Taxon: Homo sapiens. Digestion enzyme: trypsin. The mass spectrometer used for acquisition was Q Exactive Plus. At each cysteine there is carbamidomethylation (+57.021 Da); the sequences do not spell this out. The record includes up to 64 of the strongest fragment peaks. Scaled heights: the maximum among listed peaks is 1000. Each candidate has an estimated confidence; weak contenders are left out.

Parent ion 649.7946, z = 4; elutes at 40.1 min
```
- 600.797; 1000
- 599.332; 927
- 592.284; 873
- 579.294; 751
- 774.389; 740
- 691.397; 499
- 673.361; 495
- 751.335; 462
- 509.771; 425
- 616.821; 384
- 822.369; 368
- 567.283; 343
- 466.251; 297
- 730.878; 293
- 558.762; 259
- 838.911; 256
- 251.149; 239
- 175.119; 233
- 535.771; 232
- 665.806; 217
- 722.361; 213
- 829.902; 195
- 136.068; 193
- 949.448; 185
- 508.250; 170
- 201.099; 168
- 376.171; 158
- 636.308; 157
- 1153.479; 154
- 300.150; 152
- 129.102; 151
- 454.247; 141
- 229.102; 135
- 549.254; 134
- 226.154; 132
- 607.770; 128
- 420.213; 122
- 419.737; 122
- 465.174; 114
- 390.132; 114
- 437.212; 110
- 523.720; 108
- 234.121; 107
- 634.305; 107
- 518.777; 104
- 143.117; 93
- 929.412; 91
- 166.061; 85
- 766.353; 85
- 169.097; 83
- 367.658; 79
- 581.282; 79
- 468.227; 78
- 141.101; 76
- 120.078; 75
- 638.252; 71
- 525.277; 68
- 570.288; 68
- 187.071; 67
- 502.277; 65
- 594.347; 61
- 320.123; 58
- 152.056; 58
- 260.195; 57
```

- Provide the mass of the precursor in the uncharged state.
  2595.149 Da = 4 × (m/z − 1.00728).

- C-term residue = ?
  Arginine (R)

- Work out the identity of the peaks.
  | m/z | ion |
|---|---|
| 175.119 | y1 +R |
| 502.277 | y4 +PMV |
| 599.332 | y5 +P |
| 558.762 | y9(2+) |
| 665.806 | y11(2+) +VD |
| 549.254 | y14(3+) +SDL |
| 251.149 | b2 +IH |
| 437.212 | b4 +GE |
| 508.250 | b5 +A |
| 636.308 | b6 +Q |
| 751.335 | b7 +D |
| 376.171 | b7(2+) |
| 822.369 | b8 +A |
| 1153.479 | b11 +ESD |
| 509.771 | y9-98(2+) |
| 567.283 | y10-98(2+) |
| 616.821 | y11-98(2+) |
| 673.361 | y12-98(2+) |
| 730.878 | y13-98(2+) |
| 774.389 | y14-98(2+) |
| 838.911 | y15-98(2+) |
| 367.658 | b7-17(2+) |
| 187.071 | int GE |
| 229.102 | int PM |

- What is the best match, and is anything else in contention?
  IHGEAQDAESDLVDGRHS[Phospho]PPMVR
How sure: 0.99